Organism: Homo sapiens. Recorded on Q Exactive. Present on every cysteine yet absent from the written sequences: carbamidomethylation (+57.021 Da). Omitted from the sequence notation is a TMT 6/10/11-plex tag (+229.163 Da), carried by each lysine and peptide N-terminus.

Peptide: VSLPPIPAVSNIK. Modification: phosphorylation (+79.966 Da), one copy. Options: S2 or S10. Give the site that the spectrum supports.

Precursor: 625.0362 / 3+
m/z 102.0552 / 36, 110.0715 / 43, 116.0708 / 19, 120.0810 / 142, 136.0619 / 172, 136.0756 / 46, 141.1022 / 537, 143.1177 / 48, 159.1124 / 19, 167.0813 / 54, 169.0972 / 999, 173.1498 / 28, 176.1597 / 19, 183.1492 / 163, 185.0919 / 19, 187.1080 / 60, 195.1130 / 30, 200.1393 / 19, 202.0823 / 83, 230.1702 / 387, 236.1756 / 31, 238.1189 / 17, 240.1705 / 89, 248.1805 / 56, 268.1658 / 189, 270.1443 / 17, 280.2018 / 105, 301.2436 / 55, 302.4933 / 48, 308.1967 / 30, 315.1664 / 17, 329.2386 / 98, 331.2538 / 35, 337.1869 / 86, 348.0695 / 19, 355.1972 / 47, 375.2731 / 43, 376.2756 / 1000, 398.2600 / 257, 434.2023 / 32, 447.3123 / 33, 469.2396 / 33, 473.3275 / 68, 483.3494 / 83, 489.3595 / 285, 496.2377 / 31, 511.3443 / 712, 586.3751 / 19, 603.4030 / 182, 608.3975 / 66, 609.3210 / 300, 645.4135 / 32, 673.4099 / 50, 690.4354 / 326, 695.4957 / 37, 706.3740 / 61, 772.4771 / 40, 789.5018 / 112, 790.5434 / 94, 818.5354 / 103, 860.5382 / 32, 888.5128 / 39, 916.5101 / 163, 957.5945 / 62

Checked against b3 at 609.3210, y4 at 690.4354 and b6 at 916.5101: S2 fits, no fit for S10. Site assignment: S2 (VS[Phospho]LPPIPAVSNIK).

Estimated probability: 99%
Peak annotations: 376.2756 (y1), 489.3595 (y2), 603.4030 (y3), 690.4354 (y4), 789.5018 (y5), 860.5382 (y6), 957.5945 (y7), 329.2386 (b1), 496.2377 (b2), 609.3210 (b3), 706.3740 (b4), 916.5101 (b6), 586.3751 (y3-NH3), 673.4099 (y4-NH3), 772.4771 (y5-NH3), 398.2600 (b2-H3PO4), 511.3443 (b3-H3PO4), 608.3975 (b4-H3PO4), 818.5354 (b6-H3PO4), 301.2436 (a1), 888.5128 (a6), 141.1022 (int. PA-CO), 159.1124 (int. VS-CO), 169.0972 (int. PA), 187.1080 (int. VS), 195.1130 (int. PP), 202.0823 (int. SN), 268.1658 (int. PAV), 308.1967 (int. LPP), 315.1664 (int. SNI), 355.1972 (int. PAVS), 469.2396 (int. PAVSN), 230.1702 (intact tag)